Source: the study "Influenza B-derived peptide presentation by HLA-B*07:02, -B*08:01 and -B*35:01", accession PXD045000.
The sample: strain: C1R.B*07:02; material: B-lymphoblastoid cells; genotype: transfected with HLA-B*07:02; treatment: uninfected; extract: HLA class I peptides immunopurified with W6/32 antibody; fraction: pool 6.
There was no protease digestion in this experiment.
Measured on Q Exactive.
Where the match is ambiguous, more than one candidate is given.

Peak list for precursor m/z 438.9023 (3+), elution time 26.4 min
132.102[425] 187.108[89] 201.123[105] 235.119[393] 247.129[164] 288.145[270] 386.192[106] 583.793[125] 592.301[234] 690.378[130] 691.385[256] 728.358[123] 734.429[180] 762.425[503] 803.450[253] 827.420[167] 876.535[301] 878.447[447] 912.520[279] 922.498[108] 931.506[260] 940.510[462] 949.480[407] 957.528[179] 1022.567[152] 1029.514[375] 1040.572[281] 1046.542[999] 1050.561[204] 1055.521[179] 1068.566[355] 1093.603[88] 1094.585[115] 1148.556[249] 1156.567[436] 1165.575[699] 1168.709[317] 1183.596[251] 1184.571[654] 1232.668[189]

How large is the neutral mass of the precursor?
Result 1313.685 Da; calc: (m/z − 1.00728) × 3.

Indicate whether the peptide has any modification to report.
No reportable modification.

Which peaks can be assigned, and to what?
- y1, 132.102
- y2, 247.129
- b2, 235.119
- b6, 728.358
- b7, 827.420
- b8, 940.510
- b9, 1068.566
- b10, 1183.596
- b10^2, 592.301
- b3-H2O, 288.145
- b8-H2O, 922.498
- b9-H2O, 1050.561
- b10-H2O, 1165.575
- b10-NH3^2, 583.793
- a8, 912.520
- a9, 1040.572

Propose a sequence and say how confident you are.
HPAHERVLQDL
Posterior probability: 0.99
Competing matches: none in contention

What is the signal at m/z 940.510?
m/z 940.510 is labelled b8, which refers to the first 8 residues (HPAHERVL), charge 1+.